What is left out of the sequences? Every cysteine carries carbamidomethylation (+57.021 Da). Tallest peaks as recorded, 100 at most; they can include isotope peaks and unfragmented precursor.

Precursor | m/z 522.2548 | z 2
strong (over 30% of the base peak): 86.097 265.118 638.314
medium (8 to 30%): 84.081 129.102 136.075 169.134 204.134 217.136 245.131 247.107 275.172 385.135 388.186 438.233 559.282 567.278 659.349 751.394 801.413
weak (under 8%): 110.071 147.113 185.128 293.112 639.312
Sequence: EYLAEYAGK - 0.99
PTMs: none
Molecular formula: C48H70N10O16
Matched intensity: 75%
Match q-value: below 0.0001
From protein: ferredoxin--NADP(+) reductase (fpr-II, Q88E22)
Observed mass: 1042.495 Da
Stretches of unproven order: E1-Y2
Matched peaks: y1 +K at 147.113, y2 +G at 204.134, y3 +A at 275.172, y4 +Y at 438.233, y5 +E at 567.278, y6 +A at 638.314, y7 +L at 751.394, b2 +EY at 293.112, y1-H2O at 129.102, b3-H2O at 388.186, a2 at 265.118, int. LA at 185.128, immonium K-NH3 at 84.081, immonium L/I at 86.097, immonium Y at 136.075, y6 13C at 639.312

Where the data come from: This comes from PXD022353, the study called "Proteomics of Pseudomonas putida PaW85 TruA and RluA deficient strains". Species sampled: Pseudomonas putida KT2440. The sample: strain: PaW85 (KT2440 isogenic); material: whole cells; genotype: truA deletion; medium: M9 glucose + casamino acids; time: mid-log phase. The peptides come from proteins digested with trypsin. Mass spectrometer used: LTQ Orbitrap XL.